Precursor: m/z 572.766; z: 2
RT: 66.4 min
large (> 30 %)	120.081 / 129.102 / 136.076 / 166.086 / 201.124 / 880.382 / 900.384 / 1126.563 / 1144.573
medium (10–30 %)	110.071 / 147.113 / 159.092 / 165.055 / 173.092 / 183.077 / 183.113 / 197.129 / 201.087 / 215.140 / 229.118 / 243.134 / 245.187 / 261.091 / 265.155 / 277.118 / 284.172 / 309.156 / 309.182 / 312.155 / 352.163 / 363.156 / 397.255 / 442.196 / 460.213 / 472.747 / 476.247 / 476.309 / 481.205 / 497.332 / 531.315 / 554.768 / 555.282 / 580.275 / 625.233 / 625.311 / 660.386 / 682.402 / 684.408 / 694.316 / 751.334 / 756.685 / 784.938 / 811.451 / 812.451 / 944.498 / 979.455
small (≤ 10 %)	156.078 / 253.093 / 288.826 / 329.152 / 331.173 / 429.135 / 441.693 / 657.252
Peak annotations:
| m/z | ion |
|---|---|
| 166.086 | y1 +F |
| 265.155 | y2 +V |
| 253.093 | b2 +DH |
| 352.163 | b3 +V |
| 481.205 | b4 +E |
| 580.275 | b5 +V |
| 694.316 | b6 +N |
| 751.334 | b7 +G |
| 880.382 | b8 +E |
| 979.455 | b9 +V |
| 110.071 | imm H |
| 120.081 | imm F |
Proposed peptide: DHVEVNGEVF
Estimated probability: 99%
Runners-up: none
PTMs: none | Elemental formula: C50H73N13O18 | Monoisotopic mass: 1143.5197 Da | Share of listed intensity explained: 24% | Cleavages seen: 8 of 9 | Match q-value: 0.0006 | Protein match: Inositol hexakisphosphate and diphosphoinositol-pentakisphosphate kinase 2 (PPIP5K2, O43314) | Protein's organism: Homo sapiens

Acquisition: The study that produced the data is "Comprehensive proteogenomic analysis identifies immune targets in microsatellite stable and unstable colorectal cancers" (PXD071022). The analysed material came from Homo sapiens. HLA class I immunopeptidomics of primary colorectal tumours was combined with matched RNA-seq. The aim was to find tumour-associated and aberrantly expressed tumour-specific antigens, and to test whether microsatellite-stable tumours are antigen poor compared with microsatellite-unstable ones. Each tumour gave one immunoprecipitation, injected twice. Sample conditions: material: primary tumor tissue (colon); clinical group: colorectal adenocarcinoma; extract: HLA class I peptides (W6/32 immunoprecipitation). Sample preparation did not include digestion with a protease. Acquisition instrument: Orbitrap Ascend.